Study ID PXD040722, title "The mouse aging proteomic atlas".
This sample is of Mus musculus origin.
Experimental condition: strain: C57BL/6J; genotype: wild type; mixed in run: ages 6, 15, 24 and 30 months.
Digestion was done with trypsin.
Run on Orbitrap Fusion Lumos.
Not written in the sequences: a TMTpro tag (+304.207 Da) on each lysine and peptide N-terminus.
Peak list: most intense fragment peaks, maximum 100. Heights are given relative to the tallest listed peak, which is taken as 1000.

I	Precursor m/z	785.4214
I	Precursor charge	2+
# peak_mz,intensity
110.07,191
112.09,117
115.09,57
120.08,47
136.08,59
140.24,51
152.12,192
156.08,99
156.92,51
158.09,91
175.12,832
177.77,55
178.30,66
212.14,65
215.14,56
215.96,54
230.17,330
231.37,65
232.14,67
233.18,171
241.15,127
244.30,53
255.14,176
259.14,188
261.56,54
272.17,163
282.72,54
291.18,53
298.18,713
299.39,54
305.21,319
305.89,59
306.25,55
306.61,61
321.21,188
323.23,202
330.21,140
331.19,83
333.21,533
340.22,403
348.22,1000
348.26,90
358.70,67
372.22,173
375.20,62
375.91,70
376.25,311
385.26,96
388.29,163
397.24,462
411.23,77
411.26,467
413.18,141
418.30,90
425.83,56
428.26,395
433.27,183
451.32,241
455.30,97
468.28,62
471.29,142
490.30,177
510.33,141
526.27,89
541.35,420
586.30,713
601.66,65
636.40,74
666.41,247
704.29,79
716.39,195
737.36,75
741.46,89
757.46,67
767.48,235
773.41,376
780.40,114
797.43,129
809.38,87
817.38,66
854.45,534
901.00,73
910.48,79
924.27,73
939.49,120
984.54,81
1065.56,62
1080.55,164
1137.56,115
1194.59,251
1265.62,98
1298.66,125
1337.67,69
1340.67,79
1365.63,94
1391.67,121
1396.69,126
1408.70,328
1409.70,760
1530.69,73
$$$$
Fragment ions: 175.12 [y1+ +R], 272.17 [y2+ +P], 385.26 [y3+ +L], 797.43 [y6+ +PPW(diox)], 854.45 [y7+ +G], 1080.55 [y9+ +PE], 1137.56 [y10+ +G], 1194.59 [y11+ +G], 376.25 [b1+ +A], 433.27 [b2+ +G], 490.30 [b3+ +G], 716.39 [b5+ +PE], 773.41 [b6+ +G], 1298.66 [b10+], 158.09 [y1-NH3+], 255.14 [y2-NH3+], 586.30 [y4-NH3+], 780.40 [y6-NH3+], 348.26 [a1+], 413.18 [internal PPW(diox)], 526.27 [internal PPW(diox)L], 112.09 [Imm-R-NH3], 305.21 [intact tag]
Best hit: AGGPEGPPW(diox)LPR
Confidence in the match: strong
Mods: dioxidation on W9
Monoisotopic mass: 1568.8272 Da
Matched intensity: 31%
Cleavages seen: 8 of 11
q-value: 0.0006
From protein: Tubulin--tyrosine ligase-like protein 12 (Ttll12, Q3UDE2)
Neutral mass: 1568.828 Da
Order not fixed by the main ion series: P4-E5, P7-W9